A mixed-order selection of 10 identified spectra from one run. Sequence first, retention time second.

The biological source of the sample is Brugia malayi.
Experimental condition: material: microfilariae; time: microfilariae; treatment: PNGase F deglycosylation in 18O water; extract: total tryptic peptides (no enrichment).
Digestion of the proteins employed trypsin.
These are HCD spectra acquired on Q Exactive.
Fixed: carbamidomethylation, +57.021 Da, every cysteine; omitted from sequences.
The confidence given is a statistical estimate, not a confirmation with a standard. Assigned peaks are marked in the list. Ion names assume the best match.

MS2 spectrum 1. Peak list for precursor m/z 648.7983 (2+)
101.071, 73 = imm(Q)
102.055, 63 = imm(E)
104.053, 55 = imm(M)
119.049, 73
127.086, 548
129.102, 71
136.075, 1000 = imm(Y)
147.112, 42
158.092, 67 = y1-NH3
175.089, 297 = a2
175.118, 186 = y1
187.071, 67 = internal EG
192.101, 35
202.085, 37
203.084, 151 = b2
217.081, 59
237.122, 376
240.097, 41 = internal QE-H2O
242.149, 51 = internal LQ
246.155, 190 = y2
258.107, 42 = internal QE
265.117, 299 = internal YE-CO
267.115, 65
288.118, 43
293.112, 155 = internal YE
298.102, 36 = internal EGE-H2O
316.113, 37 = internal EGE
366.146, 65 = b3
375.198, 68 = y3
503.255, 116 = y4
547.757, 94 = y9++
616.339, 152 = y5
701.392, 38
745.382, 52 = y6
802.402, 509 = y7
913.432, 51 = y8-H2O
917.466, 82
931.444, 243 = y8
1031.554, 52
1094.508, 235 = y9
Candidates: {"AMYEGELQEAR": "high, 99%"}
Retention time: 47.6 min

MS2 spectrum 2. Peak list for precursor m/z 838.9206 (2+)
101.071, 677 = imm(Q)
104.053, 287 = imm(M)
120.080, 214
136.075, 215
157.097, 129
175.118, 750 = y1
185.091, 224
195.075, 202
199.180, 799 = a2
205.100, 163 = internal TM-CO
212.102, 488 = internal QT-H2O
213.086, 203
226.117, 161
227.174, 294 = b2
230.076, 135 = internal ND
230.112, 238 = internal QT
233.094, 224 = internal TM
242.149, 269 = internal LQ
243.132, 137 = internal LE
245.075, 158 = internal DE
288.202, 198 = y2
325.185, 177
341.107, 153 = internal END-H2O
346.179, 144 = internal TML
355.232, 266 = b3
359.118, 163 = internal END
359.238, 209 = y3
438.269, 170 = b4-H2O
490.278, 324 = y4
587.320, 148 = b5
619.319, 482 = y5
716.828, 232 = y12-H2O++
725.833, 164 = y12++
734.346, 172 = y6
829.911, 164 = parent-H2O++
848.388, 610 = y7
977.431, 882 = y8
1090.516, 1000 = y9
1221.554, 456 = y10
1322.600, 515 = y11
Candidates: {"LLQTMLENDEMAIR": "high, 99%"}
Retention time: 86.4 min

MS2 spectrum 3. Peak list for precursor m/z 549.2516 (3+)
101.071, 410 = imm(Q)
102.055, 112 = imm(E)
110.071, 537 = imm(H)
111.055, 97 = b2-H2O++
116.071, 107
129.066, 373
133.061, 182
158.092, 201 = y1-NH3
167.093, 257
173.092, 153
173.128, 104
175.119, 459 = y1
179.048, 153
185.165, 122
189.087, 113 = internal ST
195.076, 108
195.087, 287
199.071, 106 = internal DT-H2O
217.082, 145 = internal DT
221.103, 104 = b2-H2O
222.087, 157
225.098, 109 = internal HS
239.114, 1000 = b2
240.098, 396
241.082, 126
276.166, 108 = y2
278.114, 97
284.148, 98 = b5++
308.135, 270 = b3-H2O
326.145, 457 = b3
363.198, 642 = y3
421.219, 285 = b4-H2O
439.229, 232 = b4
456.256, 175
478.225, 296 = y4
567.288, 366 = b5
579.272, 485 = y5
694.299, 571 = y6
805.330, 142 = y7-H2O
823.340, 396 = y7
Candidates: {"THSLQQQEDTDSTR": "high, 99%"}
Retention time: 25.1 min

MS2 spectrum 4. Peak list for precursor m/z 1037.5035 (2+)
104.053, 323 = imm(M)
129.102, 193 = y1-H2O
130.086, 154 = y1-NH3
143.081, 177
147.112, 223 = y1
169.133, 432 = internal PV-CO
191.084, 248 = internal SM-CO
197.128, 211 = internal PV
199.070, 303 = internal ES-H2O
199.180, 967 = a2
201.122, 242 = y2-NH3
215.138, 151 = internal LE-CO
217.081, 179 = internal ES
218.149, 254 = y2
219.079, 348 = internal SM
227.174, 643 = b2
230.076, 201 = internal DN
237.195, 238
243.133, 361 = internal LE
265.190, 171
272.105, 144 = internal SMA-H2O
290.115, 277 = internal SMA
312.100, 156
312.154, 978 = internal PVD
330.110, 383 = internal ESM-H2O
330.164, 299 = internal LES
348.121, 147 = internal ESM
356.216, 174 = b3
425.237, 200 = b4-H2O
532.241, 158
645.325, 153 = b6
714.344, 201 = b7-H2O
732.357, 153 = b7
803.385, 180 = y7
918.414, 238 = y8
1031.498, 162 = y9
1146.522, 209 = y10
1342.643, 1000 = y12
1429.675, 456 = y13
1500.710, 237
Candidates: {"ILESMASPVDLDNDDQLAK": "high, 99%"}
Retention time: 84.5 min

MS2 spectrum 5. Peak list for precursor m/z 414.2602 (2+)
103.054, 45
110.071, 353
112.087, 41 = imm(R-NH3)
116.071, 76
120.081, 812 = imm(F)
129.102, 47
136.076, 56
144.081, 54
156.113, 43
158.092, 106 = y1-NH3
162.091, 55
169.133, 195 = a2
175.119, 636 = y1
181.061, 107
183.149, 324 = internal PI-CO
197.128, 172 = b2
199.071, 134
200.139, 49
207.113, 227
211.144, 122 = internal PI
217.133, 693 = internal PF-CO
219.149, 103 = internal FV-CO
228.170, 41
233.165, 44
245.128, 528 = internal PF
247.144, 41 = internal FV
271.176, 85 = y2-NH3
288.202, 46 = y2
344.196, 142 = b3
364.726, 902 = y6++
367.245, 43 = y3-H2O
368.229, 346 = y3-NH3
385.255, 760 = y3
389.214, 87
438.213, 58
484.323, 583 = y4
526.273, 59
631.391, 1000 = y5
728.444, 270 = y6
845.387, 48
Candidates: {"VPFVPIR": "high, 99%"}
Retention time: 60.8 min

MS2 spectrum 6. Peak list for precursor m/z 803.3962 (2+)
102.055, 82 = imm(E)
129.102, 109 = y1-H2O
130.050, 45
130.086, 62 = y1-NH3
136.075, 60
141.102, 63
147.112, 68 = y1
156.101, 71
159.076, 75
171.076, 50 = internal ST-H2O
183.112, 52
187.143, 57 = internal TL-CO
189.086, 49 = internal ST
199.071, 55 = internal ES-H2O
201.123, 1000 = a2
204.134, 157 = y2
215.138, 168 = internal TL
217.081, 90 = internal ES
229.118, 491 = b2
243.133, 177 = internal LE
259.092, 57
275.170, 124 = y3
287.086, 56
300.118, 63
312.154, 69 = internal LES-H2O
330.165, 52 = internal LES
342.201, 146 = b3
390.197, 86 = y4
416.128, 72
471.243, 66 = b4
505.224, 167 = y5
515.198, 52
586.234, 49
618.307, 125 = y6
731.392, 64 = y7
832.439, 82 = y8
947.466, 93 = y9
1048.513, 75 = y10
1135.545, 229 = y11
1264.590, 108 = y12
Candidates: {"DILESTDTLIDDAGK": "high, 99%"}
Retention time: 93.3 min

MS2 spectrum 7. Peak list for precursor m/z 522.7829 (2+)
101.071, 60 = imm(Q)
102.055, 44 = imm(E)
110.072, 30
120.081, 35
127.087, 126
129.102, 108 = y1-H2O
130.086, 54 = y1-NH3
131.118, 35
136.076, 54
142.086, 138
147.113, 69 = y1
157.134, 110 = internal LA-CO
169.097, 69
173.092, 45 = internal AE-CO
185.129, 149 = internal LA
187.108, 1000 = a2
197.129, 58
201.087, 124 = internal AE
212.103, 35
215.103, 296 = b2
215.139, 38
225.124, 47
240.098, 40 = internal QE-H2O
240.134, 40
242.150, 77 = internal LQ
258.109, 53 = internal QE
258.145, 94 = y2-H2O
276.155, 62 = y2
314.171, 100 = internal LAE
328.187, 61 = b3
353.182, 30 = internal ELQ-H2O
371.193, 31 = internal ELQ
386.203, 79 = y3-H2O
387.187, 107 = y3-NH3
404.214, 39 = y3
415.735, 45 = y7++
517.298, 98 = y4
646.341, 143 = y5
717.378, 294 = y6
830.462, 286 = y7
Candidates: {"DVLAELQEK": "high, 99%"}
Retention time: 63.8 min

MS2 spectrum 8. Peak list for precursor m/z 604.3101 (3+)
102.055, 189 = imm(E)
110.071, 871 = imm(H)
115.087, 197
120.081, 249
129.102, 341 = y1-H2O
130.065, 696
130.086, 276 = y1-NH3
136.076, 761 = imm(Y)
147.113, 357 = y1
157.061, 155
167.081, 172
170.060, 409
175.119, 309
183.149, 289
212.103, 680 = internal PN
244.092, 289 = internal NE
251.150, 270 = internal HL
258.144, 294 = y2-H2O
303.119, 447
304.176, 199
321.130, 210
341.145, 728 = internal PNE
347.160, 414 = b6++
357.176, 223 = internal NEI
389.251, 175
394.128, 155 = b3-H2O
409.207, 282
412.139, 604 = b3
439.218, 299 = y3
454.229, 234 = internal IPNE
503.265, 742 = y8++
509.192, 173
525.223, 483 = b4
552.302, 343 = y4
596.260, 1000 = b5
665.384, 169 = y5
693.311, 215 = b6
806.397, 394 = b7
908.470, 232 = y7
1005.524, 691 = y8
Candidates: {"NCHLAPIPNEILYEK": "high, 99%"}
Retention time: 69.2 min

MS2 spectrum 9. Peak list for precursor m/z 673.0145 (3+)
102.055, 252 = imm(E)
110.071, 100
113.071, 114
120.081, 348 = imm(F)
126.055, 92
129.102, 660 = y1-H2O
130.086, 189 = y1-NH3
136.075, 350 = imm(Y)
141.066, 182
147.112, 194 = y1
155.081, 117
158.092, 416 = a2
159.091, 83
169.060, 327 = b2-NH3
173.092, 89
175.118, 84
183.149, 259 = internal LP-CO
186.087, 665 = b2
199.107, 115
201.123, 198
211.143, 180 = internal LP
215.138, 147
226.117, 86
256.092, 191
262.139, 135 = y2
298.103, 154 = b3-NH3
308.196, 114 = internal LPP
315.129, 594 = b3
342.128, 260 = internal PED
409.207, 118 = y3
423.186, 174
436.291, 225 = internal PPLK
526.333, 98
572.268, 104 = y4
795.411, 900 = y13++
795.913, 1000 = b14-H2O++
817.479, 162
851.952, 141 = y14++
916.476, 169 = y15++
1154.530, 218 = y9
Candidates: {"NAELPPLKPEDIQYFDK": "high, 99%"}
Retention time: 84.5 min

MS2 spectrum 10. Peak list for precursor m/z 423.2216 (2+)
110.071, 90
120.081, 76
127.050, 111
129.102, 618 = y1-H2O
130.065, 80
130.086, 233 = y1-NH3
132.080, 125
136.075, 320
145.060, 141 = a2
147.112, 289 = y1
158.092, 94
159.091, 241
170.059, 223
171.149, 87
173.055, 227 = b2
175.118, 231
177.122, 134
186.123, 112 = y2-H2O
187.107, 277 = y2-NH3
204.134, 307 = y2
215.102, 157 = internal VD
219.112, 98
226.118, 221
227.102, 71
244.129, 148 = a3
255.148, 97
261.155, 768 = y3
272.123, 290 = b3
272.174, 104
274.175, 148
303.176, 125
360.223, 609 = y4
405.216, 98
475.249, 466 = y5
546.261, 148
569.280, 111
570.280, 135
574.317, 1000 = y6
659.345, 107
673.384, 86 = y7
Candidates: {"DGVVDVGGK": "high, 99%"}
Retention time: 33.7 min